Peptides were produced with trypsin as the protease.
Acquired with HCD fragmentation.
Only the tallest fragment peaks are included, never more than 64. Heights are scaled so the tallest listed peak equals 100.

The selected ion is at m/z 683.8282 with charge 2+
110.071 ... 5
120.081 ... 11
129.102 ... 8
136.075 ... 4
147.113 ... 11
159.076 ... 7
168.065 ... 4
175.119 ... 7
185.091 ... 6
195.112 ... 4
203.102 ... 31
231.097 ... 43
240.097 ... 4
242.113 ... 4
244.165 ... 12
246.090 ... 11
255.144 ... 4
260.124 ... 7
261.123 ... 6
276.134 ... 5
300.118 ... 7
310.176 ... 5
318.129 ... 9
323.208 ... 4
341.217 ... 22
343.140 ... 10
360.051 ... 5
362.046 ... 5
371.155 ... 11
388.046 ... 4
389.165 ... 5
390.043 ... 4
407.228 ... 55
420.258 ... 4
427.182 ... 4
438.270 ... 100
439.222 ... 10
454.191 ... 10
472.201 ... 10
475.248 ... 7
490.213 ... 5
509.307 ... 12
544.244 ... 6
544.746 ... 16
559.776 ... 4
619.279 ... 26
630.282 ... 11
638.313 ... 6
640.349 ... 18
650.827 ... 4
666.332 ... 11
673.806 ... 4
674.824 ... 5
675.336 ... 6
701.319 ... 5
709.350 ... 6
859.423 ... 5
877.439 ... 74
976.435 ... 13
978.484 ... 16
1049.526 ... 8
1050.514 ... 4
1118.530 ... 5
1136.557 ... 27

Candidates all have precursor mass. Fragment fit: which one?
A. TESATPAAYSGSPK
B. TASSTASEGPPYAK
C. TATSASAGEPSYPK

A, TESATPAAYSGSPK. Count of matched b and y ions: 14 for A, 2 for B and 3 for C.

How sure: secure
Marked peaks: 129.10: y(1)-H2O | 136.08: imm. Y | 147.11: y(1) | 159.08: internal-SA | 185.09: internal-SP | 203.10: a(2) | 231.10: b(2) | 242.11: internal-GSP | 244.17: y(2) | 260.12: internal-SAT | 300.12: b(3)-H2O | 318.13: b(3) | 371.16: b(4)-H2O | 389.17: b(4) | 439.22: y(9)++ | 472.20: b(5)-H2O | 475.25: y(5) | 490.21: b(5) | 559.78: y(12)-H2O++ | 638.31: y(6) | 674.82: prec-H2O++ | 709.35: y(7) | 859.42: y(9)-H2O | 877.44: y(9) | 978.48: y(10) | 1049.53: y(11) | 1136.56: y(12)